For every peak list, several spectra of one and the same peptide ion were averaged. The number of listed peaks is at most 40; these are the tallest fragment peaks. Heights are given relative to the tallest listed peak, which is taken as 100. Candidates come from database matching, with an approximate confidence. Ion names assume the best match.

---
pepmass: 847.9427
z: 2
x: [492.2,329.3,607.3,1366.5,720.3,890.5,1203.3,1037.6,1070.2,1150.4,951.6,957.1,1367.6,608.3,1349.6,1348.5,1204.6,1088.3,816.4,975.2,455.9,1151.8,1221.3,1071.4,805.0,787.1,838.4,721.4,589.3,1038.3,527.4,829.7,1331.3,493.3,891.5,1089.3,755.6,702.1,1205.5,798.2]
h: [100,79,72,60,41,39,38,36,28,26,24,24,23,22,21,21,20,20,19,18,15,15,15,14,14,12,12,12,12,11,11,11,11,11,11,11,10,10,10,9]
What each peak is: y3 at 329.3; y4 at 492.2; y5 at 607.3; y6 at 720.3; y8 at 890.5; y9 at 1037.6; y10 at 1150.4; y11 at 1221.3; b10 at 975.2; b11 at 1088.3; b12 at 1203.3; b13 at 1366.5; b5-H2O at 455.9; b8-H2O at 787.1; b13-H2O at 1348.5; y6-H2O or y13-H2O²⁺ at 702.1; y4 iso1 at 493.3; y5 iso1 at 608.3; y6 iso1 at 721.4; y8 iso1 at 891.5; b11 iso1 at 1089.3; b13 iso1 at 1367.6
Ranking: {"SVSSLAIM(+15.99)GLIDYPGR": "99%"}
Formula: C74H123N19O24S
Protein: Dipeptide transport ATP-binding protein DppD (dppD, P0AAG0)
Position in protein: 47-62
Residues the ladder does not order: S1-L5, G9-L10, P14-R16

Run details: This sample is of Escherichia coli origin. Note that fragmentation was by CID. Fragment m/z values are accurate only to about 0.5.